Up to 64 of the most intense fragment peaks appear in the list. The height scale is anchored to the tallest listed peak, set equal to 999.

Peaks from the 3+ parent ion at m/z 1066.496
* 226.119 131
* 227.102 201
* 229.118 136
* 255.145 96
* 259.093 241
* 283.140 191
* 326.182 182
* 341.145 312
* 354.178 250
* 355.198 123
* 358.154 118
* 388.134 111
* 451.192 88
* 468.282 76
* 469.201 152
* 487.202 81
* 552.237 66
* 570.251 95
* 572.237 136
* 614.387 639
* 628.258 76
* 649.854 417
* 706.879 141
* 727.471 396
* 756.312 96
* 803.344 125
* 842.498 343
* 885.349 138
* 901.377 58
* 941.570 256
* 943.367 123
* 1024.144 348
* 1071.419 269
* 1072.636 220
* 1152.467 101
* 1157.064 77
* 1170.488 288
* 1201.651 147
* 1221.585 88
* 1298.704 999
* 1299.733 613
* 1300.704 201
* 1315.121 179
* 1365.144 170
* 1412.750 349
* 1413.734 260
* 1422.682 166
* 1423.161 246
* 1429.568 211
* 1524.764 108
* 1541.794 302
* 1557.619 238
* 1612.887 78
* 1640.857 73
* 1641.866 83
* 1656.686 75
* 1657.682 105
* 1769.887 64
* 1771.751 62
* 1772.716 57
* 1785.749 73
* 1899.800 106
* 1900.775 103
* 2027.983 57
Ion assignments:
y5: 614.39
y6 +L: 727.47
y7 +D: 842.50
y8 +V: 941.57
y10 +EM: 1201.65
y11 +P: 1298.70
y11^2+: 649.85
y12 +N: 1412.75
y12^2+: 706.88
y13 +E: 1541.79
y14 +V: 1640.86
y15 +E: 1769.89
y17 +EE: 2027.98
y20^2+ +GEV: 1157.06
y21^2+ +E: 1221.59
y24^2+ +TGE: 1365.14
b3 +AGP: 226.12
b4 +G: 283.14
b5 +A: 354.18
b6 +D: 469.20
b7 +T: 570.25
b9 +GE: 756.31
b10 +E: 885.35
b12 +GE: 1071.42
b13 +V: 1170.49
b16 +EEE: 1557.62
b17 +V: 1656.69
y13-NH3: 1524.76
b6-H2O: 451.19
b7-H2O: 552.24
a4: 255.15
a5: 326.18
int(PE): 227.10
int(EV): 229.12
int(EE): 259.09
int(ENP): 341.15
int(PEK): 355.20
int(EEE): 388.13
int(LPEK): 468.28
int(EVEE): 487.20
int(PEMVD): 572.24
y14 isotope: 1641.87
b17 isotope: 1657.68
Best candidate: AGPGADTGEEGEVEEEVENPEMVDLPEKLK [99%]
Modified residues: none | Molecular formula: C134H213N33O55S | Matched intensity: 71% | Bond coverage: 19 of 29 | From protein: Metastasis-associated protein MTA1 (Mta1, Q8K4B0) | Organism: Mus musculus | Order taken from the database: A1-P3, G8-E9, G11-E12, E21-M22, P26-K30

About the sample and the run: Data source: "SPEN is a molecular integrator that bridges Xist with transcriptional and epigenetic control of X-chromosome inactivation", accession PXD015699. The origin of the sample is Mus musculus. Experimental condition: material: nuclear extract; extract: GFP-trap immunoprecipitate. Digestion was done with trypsin. Spectra were recorded on Q Exactive HF-X using HCD fragmentation.